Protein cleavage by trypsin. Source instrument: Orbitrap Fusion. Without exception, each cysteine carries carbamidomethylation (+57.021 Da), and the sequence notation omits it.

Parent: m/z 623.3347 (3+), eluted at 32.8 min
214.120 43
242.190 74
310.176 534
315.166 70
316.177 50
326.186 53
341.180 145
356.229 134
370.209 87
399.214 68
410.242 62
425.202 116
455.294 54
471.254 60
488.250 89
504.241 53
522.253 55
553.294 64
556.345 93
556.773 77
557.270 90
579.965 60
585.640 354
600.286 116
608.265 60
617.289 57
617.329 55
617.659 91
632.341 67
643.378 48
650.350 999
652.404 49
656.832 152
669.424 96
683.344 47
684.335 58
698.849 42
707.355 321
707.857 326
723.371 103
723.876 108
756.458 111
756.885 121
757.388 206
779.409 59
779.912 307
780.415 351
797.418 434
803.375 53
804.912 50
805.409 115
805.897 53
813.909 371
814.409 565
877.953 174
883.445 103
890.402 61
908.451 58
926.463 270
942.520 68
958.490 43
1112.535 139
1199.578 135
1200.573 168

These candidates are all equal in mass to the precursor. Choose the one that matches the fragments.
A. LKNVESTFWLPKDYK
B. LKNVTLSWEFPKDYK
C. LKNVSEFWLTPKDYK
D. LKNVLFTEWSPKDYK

Option B.

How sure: 99%
Fragment ions: 650.35 -> y5, 814.41 -> y13²⁺ 13C, 310.18 -> y2, 797.42 -> y6, 813.91 -> y13²⁺, 585.64 -> y14³⁺, 780.42 -> b13²⁺ 13C, 707.86 -> y11²⁺ 13C, 707.36 -> y11²⁺, 779.91 -> b13²⁺, 926.46 -> y7, 757.39 -> y12²⁺ 13C, 877.95 -> y14²⁺, 1200.57 -> y9 13C, 656.83 -> y10²⁺, 341.18 -> int(PKD), 1112.54 -> y8, 1199.58 -> y9, 356.23 -> b3, 756.89 -> y12²⁺, 600.29 -> y9²⁺, 425.20 -> y3, 805.41 -> y13-NH3²⁺, 756.46 -> b7, 669.42 -> b6, 556.35 -> b5, 617.66 -> precursor-NH3³⁺, 557.27 -> y8²⁺ 13C, 488.25 -> int(TLSW), 556.77 -> y8²⁺, 242.19 -> b2, 315.17 -> int(NVT), 399.21 -> y6²⁺, 632.34 -> y5-H2O, 553.29 -> y4, 779.41 -> y6-H2O, 908.45 -> y7-H2O, 617.33 -> precursor-H2O³⁺, 455.29 -> b4, 504.24 -> int(PKDY), 804.91 -> y13-H2O²⁺, 652.40 -> b6-NH3, 214.12 -> int(NV), 698.85 -> y11-NH3²⁺